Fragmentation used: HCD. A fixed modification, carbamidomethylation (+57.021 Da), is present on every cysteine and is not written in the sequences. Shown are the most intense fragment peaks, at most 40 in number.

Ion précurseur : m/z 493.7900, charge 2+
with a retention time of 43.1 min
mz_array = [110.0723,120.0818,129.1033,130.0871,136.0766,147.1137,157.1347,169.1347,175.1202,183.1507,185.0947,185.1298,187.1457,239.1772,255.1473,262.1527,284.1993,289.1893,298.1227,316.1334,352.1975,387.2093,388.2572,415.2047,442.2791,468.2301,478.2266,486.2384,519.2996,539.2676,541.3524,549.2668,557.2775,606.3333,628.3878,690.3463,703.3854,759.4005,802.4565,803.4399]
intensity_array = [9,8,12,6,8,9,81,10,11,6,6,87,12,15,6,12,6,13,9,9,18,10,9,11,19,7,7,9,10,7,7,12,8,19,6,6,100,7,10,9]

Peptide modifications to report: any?
No modifications to list.

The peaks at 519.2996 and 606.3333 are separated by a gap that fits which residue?
A gap of 87.0337 fits serine (S), residue mass 87.0320.

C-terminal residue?
Residue: lysine (K).

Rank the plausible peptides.
ALVPSMVAAK [very high, 99%]

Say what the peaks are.
129.1033 is y1-H2O | 130.0871 is y1-NH3 | 147.1137 is y1 | 157.1347 is a2 | 185.0947 is internal PS | 185.1298 is b2 | 284.1993 is b3 | 289.1893 is y3 | 298.1227 is internal PSM-H2O | 316.1334 is internal PSM | 352.1975 is y7++ | 388.2572 is y4 | 415.2047 is internal VPSM | 486.2384 is internal PSMVA | 519.2996 is y5 | 557.2775 is internal PSMVAA | 606.3333 is y6 | 703.3854 is y7 | 802.4565 is y8

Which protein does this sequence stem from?
GPI-anchor transamidase component PIGT (PIGT, Q969N2), residues 473 to 482.

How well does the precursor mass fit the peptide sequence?
Taking 493.7888 as the calculated m/z, the error equals +2.4 ppm.